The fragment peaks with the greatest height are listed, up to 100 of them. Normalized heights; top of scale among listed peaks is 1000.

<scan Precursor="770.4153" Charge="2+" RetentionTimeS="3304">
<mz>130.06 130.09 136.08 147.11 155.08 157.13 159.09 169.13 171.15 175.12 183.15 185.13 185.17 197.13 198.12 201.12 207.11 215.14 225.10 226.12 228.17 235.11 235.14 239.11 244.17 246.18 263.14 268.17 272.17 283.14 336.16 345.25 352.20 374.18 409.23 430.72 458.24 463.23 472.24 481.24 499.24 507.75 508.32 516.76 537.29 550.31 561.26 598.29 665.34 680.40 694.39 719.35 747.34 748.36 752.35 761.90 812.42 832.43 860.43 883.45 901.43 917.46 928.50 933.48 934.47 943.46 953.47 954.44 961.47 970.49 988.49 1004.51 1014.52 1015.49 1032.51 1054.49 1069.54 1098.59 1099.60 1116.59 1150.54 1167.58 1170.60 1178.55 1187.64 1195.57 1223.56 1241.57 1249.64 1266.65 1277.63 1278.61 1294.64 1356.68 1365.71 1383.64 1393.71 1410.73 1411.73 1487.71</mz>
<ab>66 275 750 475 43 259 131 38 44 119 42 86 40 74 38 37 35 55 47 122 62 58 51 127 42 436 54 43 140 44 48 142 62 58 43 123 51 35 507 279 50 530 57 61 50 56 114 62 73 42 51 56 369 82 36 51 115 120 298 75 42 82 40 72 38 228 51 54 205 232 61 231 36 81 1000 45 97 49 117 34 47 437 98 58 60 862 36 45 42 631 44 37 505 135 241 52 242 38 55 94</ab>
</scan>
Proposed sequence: RESSTWLTAYVVK (very high)
Precursor mass error: +4.4 ppm
Share of listed intensity explained: 72%
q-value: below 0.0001
Species: Zalophus californianus
Precursor neutral mass: 1538.816 Da
Order not fixed by the main ion series: R1-T5
Annotated peaks: 147.11: y1 +K | 246.18: y2 +V | 345.25: y3 +V | 680.40: y6 +TAY | 561.26: b5 | 747.34: b6 +W | 374.18: b6^2+ | 860.43: b7 +L | 430.72: b7^2+ | 961.47: b8 +T | 481.24: b8^2+ | 1032.51: b9 +A | 516.76: b9^2+ | 1195.57: b10 +Y | 598.29: b10^2+ | 1294.64: b11 +V | 1393.71: b12 +V | 130.09: y1-NH3 | 228.17: y2-H2O | 1365.71: y12-H2O | 943.46: b8-H2O | 472.24: b8-H2O^2+ | 1015.49: b9-NH3 | 507.75: b9-H2O^2+ | 1178.55: b10-NH3 | 719.35: a6 | 832.43: a7 | 933.48: a8 | 1004.51: a9 | 1167.58: a10 | 1266.65: a11 | 761.90: parent-NH3^2+ | 197.13: internal-LT-H2O | 207.11: internal-AY-CO | 215.14: internal-LT | 235.11: internal-AY | 235.14: internal-YV-CO | 263.14: internal-YV | 336.16: internal-TAY | 136.08: imm(Y) | 159.09: imm(W)
Likely co-fragmented peptide: AIEEGVSHMWTVSAFQQHPR (3+, m/z 770.71): 175.12: y1 | 185.13: b2 | 272.17: y2 | 409.23: y3 | 537.29: y4 | 812.42: y6 | 883.45: y7 | 954.44: b9 | 970.49: y8 | 1170.60: y10 | 1241.57: b11 | 1356.68: y11 | 1487.71: y12

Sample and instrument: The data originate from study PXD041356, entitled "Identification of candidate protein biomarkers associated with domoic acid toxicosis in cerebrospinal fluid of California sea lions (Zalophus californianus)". Sample organism: Zalophus californianus. The sample: material: cerebrospinal fluid; setting: stranded animals in rehabilitation, collected post-mortem. Proteolytic enzyme: trypsin. For these measurements the instrument was Orbitrap Fusion Lumos.